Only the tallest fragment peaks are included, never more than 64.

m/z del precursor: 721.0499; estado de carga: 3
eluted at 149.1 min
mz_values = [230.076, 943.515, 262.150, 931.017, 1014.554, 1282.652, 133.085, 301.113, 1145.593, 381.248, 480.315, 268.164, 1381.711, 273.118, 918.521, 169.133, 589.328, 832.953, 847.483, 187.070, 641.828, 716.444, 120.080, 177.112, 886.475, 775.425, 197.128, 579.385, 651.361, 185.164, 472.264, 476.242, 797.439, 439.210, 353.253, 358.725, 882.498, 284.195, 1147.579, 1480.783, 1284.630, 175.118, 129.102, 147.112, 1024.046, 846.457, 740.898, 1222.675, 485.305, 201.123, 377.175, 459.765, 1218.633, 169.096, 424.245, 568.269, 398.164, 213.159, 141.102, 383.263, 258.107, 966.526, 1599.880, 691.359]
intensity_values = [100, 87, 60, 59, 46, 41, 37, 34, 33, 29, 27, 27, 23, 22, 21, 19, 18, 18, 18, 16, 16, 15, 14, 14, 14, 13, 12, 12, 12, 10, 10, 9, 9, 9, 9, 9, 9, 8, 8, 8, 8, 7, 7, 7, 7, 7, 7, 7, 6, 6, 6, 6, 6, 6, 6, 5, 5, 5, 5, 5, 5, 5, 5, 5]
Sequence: (+43.01)-ADAPVALVVHMAPASVLVDSR
Match confidence: 99%
Mods: carbamylation on the N-terminus; Calculated mass: 2160.1361 Da; Mass error: -3.8 ppm; Share of listed intensity explained: 80%; Bonds covered: 19 of 20; Source protein: Zinc phosphodiesterase ELAC protein 2 (ELAC2, Q9BQ52); Neutral mass: 2160.128 Da
Labelled peaks: 141.10 = int AP-CO; 169.10 = int AP; 169.13 = int PV-CO; 175.12 = y1; 185.16 = int LV-CO; 187.07 = int DA; 197.13 = int PV; 213.16 = int LV; 230.08 = b2; 262.15 = y2; 268.16 = int APV; 273.12 = a3; 284.20 = int VAL; 301.11 = b3; 377.18 = y3; 381.25 = int PVAL; 383.26 = int VALV; 398.16 = b4; 439.21 = int VHMA; 472.26 = y9^2; 476.24 = y4; 480.32 = int PVALV; 568.27 = b6; 579.39 = int PVALVV; 589.33 = y5; 641.83 = y12^2; 691.36 = y13^2; 740.90 = y14^2; 775.43 = y7; 797.44 = y15^2; 832.95 = y16^2; 846.46 = y8; 882.50 = y17^2; 931.02 = y18^2; 943.52 = y9; 966.53 = y19^2; 1014.55 = y10; 1024.05 = y20^2; 1145.59 = y11; 1147.58 = b11; 1218.63 = b12; 1282.65 = y12; 1381.71 = y13; 1480.78 = y14

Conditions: The biological source of the sample is Homo sapiens. Sample details: run type: fraction series; strain: HEK293; material: cells; dose: 1 mg peptide; fraction: 01. Cleaved with trypsin. Fragmented using HCD.